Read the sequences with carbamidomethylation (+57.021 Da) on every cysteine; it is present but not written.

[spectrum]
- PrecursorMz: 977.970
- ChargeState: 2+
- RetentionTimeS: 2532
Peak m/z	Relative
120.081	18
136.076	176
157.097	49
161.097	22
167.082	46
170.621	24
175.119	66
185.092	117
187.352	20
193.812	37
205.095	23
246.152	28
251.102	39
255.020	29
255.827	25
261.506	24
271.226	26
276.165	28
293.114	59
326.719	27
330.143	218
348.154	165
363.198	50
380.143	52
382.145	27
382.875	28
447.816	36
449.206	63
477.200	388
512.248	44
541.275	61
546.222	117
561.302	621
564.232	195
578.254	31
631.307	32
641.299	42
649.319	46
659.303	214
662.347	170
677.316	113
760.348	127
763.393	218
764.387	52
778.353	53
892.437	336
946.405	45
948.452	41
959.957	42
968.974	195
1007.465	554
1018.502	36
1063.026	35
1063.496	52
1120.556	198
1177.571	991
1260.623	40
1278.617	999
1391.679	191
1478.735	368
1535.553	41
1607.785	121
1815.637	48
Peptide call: PSYESLTGLDETTPTSTR [high, 99%]
Mods: none
Formula: C82H131N21O34
Intensity explained: 90%
Organism: Homo sapiens
Fragment annotation:
136.076  immonium Y
157.097  a2
167.082  b2-H2O
175.119  y1
185.092  b2
251.102  internal SY
276.165  y2
293.114  internal YE
330.143  b3-H2O
348.154  b3
363.198  y3
380.143  internal SYE
449.206  a4
477.200  b4
546.222  b5-H2O
561.302  y5
564.232  b5
631.307  y12-NH3++
649.319  a6
659.303  b6-H2O
662.347  y6
677.316  b6
760.348  b7-H2O
763.393  y7
778.353  b7
892.437  y8
948.452  b9
968.974  p-H2O++
1007.465  y9
1063.496  b10
1120.556  y10
1177.571  y11
1260.623  y12-H2O
1278.617  y12
1391.679  y13
1478.735  y14
1607.785  y15

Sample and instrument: In terms of species, the sample is from Homo sapiens. Fragmentation used: HCD.